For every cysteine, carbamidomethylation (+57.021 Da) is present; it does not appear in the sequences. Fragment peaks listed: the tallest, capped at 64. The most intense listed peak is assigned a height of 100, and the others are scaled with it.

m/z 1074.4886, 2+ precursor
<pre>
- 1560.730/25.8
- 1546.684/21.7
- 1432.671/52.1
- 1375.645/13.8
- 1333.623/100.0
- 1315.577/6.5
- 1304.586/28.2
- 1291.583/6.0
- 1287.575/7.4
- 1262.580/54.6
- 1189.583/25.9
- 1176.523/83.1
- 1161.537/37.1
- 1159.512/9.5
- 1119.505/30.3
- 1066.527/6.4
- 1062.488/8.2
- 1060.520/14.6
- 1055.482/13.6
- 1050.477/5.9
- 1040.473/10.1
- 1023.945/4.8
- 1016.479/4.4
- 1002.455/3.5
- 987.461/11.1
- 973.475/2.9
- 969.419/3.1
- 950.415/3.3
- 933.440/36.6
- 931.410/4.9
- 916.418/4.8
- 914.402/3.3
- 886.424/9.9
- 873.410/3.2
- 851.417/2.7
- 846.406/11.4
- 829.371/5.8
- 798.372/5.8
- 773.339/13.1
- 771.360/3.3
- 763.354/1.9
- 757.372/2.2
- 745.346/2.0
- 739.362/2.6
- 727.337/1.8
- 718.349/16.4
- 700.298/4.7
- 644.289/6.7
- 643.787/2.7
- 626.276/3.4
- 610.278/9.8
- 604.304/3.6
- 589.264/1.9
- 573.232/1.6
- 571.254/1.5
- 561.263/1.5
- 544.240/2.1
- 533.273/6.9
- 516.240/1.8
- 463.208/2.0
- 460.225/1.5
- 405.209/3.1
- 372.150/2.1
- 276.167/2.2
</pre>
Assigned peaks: y3 = 463.208, y4 = 610.278, y5 = 773.339, y6 = 886.424, b9 = 987.461, y9 = 1161.537, y11 = 1333.623, b13 = 1375.645, y12 = 1432.671, y13 = 1560.730
Shortlist:
#1 LTM(+15.99)N(-17.03)EQVATSSTLYFQCR [less likely, 35%]
#2 none of these [more likely than not, 65%]
Precursor neutral mass: 2146.963 Da

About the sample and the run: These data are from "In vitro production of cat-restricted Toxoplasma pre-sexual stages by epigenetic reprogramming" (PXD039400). The study's record names Homo sapiens and Toxoplasma gondii RH. The sample: strain: RH AP2XII-1 mAID / AP2XI-2 mAID; material: infected human foreskin fibroblast cells; genotype: AP2XII-1 and AP2XI-2 conditional double knockdown (auxin-inducible degron); treatment: indole-3-acetic acid (AP2 depletion); time: 48 h; medium: DMEM with 10% fetal bovine serum. The protease here was trypsin. Data acquired on Q Exactive HF.